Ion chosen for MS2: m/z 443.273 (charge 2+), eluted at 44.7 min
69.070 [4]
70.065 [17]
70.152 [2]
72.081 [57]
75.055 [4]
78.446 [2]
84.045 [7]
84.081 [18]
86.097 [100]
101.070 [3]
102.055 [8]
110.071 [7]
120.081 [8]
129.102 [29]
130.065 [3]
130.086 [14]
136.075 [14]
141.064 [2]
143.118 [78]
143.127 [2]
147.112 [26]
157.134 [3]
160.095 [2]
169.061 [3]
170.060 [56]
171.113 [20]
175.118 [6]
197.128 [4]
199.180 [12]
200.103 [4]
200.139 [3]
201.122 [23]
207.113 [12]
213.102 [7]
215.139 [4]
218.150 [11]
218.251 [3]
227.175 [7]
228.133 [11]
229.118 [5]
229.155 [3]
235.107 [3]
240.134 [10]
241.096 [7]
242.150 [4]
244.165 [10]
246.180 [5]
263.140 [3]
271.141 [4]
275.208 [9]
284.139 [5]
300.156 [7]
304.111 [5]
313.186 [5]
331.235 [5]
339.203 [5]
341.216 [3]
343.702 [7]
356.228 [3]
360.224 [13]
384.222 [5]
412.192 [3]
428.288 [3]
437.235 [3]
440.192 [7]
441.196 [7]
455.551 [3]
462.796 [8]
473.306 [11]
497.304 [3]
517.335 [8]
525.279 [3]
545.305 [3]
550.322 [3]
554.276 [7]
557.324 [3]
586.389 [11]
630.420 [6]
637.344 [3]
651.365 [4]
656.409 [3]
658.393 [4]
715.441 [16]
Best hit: GIELINVK (secure)
Modified residues: none
Matched intensity: 54%
Bonds covered: 6 of 7
Explained peaks:
m/z 86.097: imm. L/I
m/z 143.118: a2
m/z 72.081: imm. V
m/z 129.102: y1-H2O
m/z 147.112: y1
m/z 171.113: b2
m/z 84.081: imm. K-NH3
m/z 715.441: y6
m/z 130.086: y1-NH3
m/z 360.224: y3
m/z 199.180: int. LI-CO
m/z 228.133: int. IN
m/z 473.306: y4
m/z 586.389: y5
m/z 102.055: imm. E
m/z 84.045: imm. E-H2O
m/z 227.175: int. LI
m/z 300.156: b3
m/z 246.180: y2
m/z 200.139: int. IN-CO
m/z 341.216: int. LIN
m/z 229.155: y2-NH3

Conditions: The sample analysed here came from Maribacter sp. MAR_2009_72. The protein sample was treated with trypsin for digestion. Data were collected with HCD fragmentation on Q Exactive HF.